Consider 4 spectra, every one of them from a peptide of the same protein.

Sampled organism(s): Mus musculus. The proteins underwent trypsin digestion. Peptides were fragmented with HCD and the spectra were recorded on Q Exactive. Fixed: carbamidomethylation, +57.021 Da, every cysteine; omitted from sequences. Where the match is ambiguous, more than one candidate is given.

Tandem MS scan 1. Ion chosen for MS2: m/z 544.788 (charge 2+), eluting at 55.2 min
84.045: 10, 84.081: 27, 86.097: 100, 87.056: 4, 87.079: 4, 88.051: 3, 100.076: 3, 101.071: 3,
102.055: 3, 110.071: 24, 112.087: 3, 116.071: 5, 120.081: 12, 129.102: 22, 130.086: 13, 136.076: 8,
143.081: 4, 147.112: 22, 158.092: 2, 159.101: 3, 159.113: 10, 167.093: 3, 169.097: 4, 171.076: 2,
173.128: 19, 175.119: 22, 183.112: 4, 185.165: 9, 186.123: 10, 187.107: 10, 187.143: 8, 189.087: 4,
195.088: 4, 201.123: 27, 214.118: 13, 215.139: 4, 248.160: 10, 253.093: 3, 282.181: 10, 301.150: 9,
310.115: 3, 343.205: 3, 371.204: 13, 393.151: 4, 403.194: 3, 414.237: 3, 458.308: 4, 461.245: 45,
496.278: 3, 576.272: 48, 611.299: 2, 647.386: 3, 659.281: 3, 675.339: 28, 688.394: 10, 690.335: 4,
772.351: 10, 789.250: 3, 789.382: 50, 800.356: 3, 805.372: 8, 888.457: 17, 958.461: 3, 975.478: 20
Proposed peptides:
- LSVNVDGTQR, 0.99
Ion assignments:
86.097: imm L/I
789.382: y7
576.272: y5
461.245: y4
675.339: y6
201.123: b2
175.119: y1
975.478: y9
173.128: a2
888.457: y8
214.118: int. VN
159.113: int. SV-CO
187.107: int. SV
84.045: imm Q-NH3
282.181: b3-H2O
772.351: y7-NH3
186.123: int. VN-CO
301.150: int. SVN
183.112: b2-H2O
169.097: int. SV-H2O
87.056: imm N
112.087: imm R-NH3
101.071: imm Q
496.278: b5-NH3
958.461: y9-NH3
414.237: b4
611.299: b6-NH3
158.092: y1-NH3

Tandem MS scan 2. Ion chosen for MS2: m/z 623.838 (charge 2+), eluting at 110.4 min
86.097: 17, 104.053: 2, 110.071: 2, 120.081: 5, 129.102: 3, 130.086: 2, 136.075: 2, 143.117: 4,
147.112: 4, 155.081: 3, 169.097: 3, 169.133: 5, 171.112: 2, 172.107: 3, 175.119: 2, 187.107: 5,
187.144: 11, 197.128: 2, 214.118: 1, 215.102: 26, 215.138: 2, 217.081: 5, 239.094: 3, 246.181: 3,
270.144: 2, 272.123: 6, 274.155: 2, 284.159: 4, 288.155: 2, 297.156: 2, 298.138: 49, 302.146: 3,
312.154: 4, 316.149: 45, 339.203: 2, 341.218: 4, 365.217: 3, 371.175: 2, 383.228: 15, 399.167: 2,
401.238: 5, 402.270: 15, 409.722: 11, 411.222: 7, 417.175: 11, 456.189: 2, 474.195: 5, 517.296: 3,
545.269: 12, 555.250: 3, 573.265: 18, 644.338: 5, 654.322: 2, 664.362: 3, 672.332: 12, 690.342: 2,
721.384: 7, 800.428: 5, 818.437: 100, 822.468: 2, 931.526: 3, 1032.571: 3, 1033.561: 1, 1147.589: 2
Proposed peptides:
- VN(deam)TIPGFDGVVK, 0.99
Ion assignments:
818.437: y8
298.138: b3-H2O
316.149: b3
215.102: b2
573.265: int. PGFDGV
86.097: imm L/I
402.270: y4
187.144: int. TI-CO
417.175: int. PGFD
409.722: y8++
721.384: y7
411.222: b4-H2O
272.123: int. DGV
474.195: int. PGFDG
120.081: imm F
187.107: a2
217.081: int. N(deam)T
800.428: y8-H2O
147.112: y1
1032.571: y10
155.081: int. PG
129.102: y1-H2O
664.362: y6
517.296: y5
246.181: y2
931.526: y9
130.086: y1-NH3
215.138: int. TI
1147.589: y11
288.155: a3
197.128: int. TI-H2O

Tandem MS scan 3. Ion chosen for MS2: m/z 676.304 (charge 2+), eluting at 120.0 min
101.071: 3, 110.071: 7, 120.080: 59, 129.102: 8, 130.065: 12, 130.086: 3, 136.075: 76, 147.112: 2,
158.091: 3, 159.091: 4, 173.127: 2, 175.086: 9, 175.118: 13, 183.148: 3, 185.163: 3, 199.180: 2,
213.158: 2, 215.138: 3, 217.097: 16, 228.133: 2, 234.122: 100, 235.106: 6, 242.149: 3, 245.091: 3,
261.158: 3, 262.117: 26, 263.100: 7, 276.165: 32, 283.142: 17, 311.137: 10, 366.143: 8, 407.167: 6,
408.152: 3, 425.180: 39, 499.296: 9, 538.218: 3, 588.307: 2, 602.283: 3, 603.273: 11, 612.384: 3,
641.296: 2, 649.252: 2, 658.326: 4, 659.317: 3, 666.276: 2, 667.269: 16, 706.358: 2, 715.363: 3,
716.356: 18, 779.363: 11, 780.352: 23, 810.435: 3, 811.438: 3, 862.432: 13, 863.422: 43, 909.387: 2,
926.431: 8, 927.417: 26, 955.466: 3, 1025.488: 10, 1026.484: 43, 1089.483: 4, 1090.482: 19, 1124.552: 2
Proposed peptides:
- NFYFLEM(ox)N(deam)TR, 0.99
Ion assignments:
234.122: a2
136.075: imm Y
120.080: imm F
1026.484: y8-CH4SO
863.422: y7-CH4SO
425.180: b3
276.165: y2
262.117: b2
927.417: y7
780.352: y6
1090.482: y8
716.356: y6-CH4SO
283.142: int. FY-CO
667.269: y5
175.118: y1
603.273: y5-CH4SO
311.137: int. FY
407.167: b3-H2O
408.152: b3-NH3
245.091: b2-NH3
158.091: y1-NH3
261.158: int. FL
649.252: y5-H2O

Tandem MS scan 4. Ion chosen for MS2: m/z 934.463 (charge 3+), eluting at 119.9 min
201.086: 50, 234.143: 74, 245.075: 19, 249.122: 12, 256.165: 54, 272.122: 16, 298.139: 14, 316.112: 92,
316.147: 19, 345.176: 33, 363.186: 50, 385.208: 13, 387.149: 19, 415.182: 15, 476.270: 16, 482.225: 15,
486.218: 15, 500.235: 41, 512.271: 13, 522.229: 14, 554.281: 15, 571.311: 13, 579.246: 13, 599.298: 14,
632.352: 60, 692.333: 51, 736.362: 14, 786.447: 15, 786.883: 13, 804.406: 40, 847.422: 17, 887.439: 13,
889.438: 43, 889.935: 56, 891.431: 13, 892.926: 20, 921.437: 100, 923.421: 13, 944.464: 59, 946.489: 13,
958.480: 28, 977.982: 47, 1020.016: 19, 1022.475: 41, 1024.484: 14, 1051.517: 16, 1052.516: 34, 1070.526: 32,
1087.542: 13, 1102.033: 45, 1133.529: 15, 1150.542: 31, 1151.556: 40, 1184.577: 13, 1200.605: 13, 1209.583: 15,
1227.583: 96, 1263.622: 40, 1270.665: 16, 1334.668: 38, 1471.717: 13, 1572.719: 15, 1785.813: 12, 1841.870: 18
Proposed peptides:
- LAAEDVTFIGPDTHAIQAM(ox)GDK(fo)IESK, 0.90
Ion assignments:
921.437: y17++
316.112: int. AED
234.143: y2
632.352: y5
889.935: y17-CH4SO++ iso1
256.165: b3
363.186: y3
201.086: int. AE
977.982: y18++
1102.033: y20++
889.438: y17-CH4SO++
500.235: b5
1022.475: y9
804.406: y7
1151.556: y21++
1263.622: y11
1334.668: y12
345.176: y3-H2O
1150.542: y10
958.480: y9-CH4SO
892.926: y16++
387.149: int. AAED
245.075: int. ED
1841.870: y17
847.422: b8
1270.665: y12-CH4SO
1051.517: y19++
272.122: int. DK(fo)
476.270: y4
482.225: b5-H2O
1133.529: y10-NH3
415.182: int. AEDV
522.229: int. PDTHA
736.362: y13++
599.298: b6
1471.717: y13
385.208: b4
786.883: y14++
887.439: y8-CH4SO
571.311: a6
249.122: int. TF

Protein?
Propionyl-CoA carboxylase alpha chain, mitochondrial (Pcca, Q91ZA3).

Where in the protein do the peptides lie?
LAAEDVTFIGPDTHAIQAMGDKIESK (152-177), VNTIPGFDGVVK (185-196), NFYFLEMNTR (340-349), LSVNVDGTQR (599-608).

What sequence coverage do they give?
The peptides include 58 of the 724 residues of the protein (8%).